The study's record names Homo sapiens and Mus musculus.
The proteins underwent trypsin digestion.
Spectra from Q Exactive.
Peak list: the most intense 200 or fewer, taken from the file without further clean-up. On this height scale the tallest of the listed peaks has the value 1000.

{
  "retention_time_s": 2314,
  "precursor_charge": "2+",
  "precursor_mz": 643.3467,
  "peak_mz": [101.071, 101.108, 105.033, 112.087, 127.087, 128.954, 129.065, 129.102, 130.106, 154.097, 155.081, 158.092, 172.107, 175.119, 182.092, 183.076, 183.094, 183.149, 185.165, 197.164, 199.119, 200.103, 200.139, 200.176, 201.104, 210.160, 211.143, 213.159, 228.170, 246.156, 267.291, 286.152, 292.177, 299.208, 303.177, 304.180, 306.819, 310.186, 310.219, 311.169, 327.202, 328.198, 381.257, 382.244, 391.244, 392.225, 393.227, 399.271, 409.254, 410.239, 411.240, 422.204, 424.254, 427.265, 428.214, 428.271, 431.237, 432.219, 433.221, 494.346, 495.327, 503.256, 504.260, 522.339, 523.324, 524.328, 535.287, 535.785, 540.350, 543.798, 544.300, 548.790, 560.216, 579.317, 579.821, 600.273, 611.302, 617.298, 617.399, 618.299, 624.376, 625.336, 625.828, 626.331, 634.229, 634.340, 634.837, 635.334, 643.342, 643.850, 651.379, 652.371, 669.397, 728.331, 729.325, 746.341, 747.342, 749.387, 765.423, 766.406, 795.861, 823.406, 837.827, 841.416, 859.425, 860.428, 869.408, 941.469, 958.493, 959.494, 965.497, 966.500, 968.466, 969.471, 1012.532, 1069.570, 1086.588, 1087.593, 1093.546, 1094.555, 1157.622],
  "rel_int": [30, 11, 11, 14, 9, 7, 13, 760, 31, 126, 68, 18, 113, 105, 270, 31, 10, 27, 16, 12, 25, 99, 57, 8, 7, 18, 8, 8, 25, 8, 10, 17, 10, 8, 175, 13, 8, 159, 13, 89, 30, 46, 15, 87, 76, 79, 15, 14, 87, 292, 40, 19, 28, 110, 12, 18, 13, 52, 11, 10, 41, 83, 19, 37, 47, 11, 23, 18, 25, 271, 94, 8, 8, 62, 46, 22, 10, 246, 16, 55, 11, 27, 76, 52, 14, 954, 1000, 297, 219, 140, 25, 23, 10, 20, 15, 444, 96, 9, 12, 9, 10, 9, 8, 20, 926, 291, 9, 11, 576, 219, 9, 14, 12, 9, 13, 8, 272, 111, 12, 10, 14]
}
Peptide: QAKVLENAEGAR
ID confidence: firm, 99%
Calculated mass: 1284.6786 Da; Mass error: +0.2 ppm; Backbone bonds with an ion: 11 of 11; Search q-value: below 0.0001
Peak annotations: 101.071 (a1); 101.108 (K immonium); 112.087 (R-NH3 immonium); 129.065 (internal GA); 158.092 (y1-NH3); 172.107 (a2); 175.119 (y1); 182.092 (b2-H2O); 183.076 (b2-NH3); 183.094 (b2-H2O isotope); 185.165 (internal VL-CO); 200.103 (b2); 200.139 (internal AK); 200.176 (internal KV-CO); 201.104 (b2 isotope); 213.159 (internal VL); 228.170 (internal KV); 246.156 (y2); 286.152 (y3-NH3); 299.208 (internal AKV); 303.177 (y3); 304.180 (y3 isotope); 310.186 (b3-H2O); 311.169 (b3-NH3); 328.198 (b3); 399.271 (a4); 409.254 (b4-H2O); 410.239 (b4-NH3); 411.240 (b4-NH3 isotope); 427.265 (b4); 428.214 (internal LENA); 428.271 (b4 isotope); 432.219 (y4); 433.221 (y4 isotope); 503.256 (y5); 504.260 (y5 isotope); 522.339 (b5-H2O); 523.324 (b5-NH3); 524.328 (b5-NH3 isotope); 535.287 (y10-NH3^2); 535.785 (y10-NH3^2 isotope); 540.350 (b5); 543.798 (y10^2); 544.300 (y10^2 isotope); 579.317 (y11^2); 579.821 (y11^2 isotope); 600.273 (y6-NH3); 617.298 (y6); 618.299 (y6 isotope); 634.340 (prec-H2O^2); 634.837 (prec-NH3^2); 635.334 (prec-NH3^2 isotope); 643.342 (prec^2); 651.379 (b6-H2O); 652.371 (b6-NH3); 669.397 (b6); 728.331 (y7-H2O); 746.341 (y7); 747.342 (y7 isotope); 765.423 (b7-H2O); 766.406 (b7-NH3); 841.416 (y8-H2O); 859.425 (y8); 860.428 (y8 isotope); 941.469 (y9-NH3); 958.493 (y9); 959.494 (y9 isotope); 965.497 (b9-H2O); 1069.570 (y10-NH3); 1086.588 (y10); 1087.593 (y10 isotope); 1157.622 (y11)